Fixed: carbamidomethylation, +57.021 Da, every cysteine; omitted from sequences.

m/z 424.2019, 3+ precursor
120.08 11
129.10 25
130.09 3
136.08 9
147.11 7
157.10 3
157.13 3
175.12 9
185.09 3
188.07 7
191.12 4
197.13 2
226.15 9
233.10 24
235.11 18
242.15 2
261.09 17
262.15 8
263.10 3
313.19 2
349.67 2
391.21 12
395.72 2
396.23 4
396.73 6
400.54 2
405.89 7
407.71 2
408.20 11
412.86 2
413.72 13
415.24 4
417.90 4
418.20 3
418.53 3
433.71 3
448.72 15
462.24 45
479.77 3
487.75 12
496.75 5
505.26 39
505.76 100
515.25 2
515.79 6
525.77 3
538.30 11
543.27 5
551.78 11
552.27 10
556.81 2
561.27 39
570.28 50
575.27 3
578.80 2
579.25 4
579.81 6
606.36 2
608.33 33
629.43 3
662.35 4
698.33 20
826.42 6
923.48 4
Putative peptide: MESPKCLYSR, probability 99%
Elemental formula: C53H87N15O17S2
Monoisotopic mass: 1269.5846 Da
Explained intensity: 55%
Assignments: [(136.08, "imm(Y)"), (157.10, "internal SP-28"), (175.12, "y1"), (185.09, "internal SP"), (226.15, "internal PK"), (233.10, "a2"), (261.09, "b2"), (262.15, "y2"), (313.19, "internal SPK"), (349.67, "y5^2"), (413.72, "y6^2"), (418.20, "prec-18^3"), (418.53, "prec-17^3"), (462.24, "y7^2"), (496.75, "y8-18^2"), (505.76, "y8^2"), (538.30, "y4"), (561.27, "y9-18^2"), (570.28, "y9^2"), (698.33, "y5"), (826.42, "y6"), (923.48, "y7")]

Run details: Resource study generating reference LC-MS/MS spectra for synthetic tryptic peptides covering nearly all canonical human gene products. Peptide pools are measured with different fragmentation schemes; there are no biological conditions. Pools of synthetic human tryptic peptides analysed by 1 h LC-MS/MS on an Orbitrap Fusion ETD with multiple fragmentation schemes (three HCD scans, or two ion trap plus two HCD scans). Experimental condition: run type: standard. Ion dissociation was performed by HCD. Sample: chemically synthesised peptides.